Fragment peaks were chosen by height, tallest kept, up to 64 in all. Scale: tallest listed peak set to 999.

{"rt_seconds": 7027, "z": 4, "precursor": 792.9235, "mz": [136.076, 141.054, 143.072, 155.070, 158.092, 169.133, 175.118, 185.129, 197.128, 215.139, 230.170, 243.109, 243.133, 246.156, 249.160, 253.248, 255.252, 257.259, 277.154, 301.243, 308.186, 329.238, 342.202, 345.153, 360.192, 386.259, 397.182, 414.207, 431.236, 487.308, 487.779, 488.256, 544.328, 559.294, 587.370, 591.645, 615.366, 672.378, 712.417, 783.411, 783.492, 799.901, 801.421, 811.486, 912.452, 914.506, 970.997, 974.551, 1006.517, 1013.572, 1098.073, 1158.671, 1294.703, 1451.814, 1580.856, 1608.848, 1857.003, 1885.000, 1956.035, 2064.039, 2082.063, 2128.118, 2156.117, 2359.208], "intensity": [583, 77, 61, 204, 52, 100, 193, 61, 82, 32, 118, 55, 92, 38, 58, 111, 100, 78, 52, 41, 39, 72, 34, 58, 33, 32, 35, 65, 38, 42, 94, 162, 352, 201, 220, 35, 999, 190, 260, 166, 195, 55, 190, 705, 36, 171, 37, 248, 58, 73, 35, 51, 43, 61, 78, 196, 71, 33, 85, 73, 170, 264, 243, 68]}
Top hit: [TMT6plex]-VGTGAPVYLAAVLEYLAAEVLELAGNAAR with a calcium ion in place of two protons (+37.947 Da); the site is not settled
P(correct): 90%
Measured neutral mass: 3167.665 Da
Annotation:
mz,ion
615.366,b5
811.486,b7
136.076,imm. Y
544.328,b4
2128.118,a19
712.417,b6
974.551,b8
2156.117,b19
587.370,a5
559.294,y6
1608.848,b14
783.492,a7
175.118,y1
801.421,y8
672.378,y7
914.506,y9
2082.063,y20
783.411,y8-H2O
488.256,y5
230.170,intact tag
169.133,PV-CO internal
243.133,LE internal
1956.035,b17
197.128,PV internal
1580.856,a14
2064.039,y20-H2O
1013.572,y10
329.238,b1
1857.003,a16
414.207,y4-NH3
185.129,LA internal
249.160,YL-CO internal
243.109,AGN internal
277.154,YL internal
158.092,y1-NH3
1158.671,b10
487.308,b3
301.243,a1
246.156,y2
431.236,y4
912.452,y17-NH3++
1098.073,y21++
342.202,EVL internal
360.192,PVY internal
1885.000,b16
386.259,b2
215.139,LE-CO internal

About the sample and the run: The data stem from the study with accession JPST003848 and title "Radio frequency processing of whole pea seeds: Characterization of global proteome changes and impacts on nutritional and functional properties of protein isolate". The sample under study is from Lathyrus oleraceus subsp. oleraceus. Sample details: material: seed protein isolate. The enzyme used for digestion was trypsin. Spectrometer: Q Exactive.